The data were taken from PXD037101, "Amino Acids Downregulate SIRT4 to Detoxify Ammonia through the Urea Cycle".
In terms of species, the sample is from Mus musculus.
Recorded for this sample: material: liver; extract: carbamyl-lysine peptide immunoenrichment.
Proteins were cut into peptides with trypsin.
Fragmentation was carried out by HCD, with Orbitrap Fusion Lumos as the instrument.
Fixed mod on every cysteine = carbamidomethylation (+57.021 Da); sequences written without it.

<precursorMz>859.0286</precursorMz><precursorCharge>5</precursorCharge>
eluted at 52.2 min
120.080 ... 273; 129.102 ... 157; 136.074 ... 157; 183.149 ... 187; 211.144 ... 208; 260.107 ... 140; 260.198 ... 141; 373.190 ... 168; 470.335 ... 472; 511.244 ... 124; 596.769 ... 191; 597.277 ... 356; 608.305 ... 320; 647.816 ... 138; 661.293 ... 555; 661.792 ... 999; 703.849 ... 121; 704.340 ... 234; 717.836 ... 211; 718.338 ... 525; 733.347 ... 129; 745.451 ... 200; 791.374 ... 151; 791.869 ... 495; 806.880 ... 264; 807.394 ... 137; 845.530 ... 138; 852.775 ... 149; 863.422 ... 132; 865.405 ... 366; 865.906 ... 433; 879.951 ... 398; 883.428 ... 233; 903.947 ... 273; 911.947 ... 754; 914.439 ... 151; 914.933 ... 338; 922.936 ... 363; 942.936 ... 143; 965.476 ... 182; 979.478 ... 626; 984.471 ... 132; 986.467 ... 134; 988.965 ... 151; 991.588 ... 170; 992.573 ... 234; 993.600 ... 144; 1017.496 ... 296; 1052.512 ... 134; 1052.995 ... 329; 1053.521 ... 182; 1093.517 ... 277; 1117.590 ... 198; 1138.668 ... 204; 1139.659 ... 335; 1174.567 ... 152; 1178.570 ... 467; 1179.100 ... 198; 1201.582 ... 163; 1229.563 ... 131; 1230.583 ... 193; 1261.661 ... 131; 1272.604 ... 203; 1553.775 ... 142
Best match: AFVTHGGANGVYEAIYHGIPMIGIPLFGEQHDNIAHM[Oxidation]VAK (60%)
Explained peaks: 911.947 = y(16)²⁺, 979.478 = b(19)²⁺, 1178.570 = b(23)²⁺, 879.951 = y(16)-CH4SO²⁺, 922.936 = b(18)²⁺, 608.305 = y(16)³⁺, 1093.517 = b(21)²⁺, 120.080 = imm F, 806.880 = y(14)²⁺, 136.074 = imm Y, 129.102 = y(1)-H2O, 1174.567 = b(12), 863.422 = y(15)²⁺, 733.347 = y(13)²⁺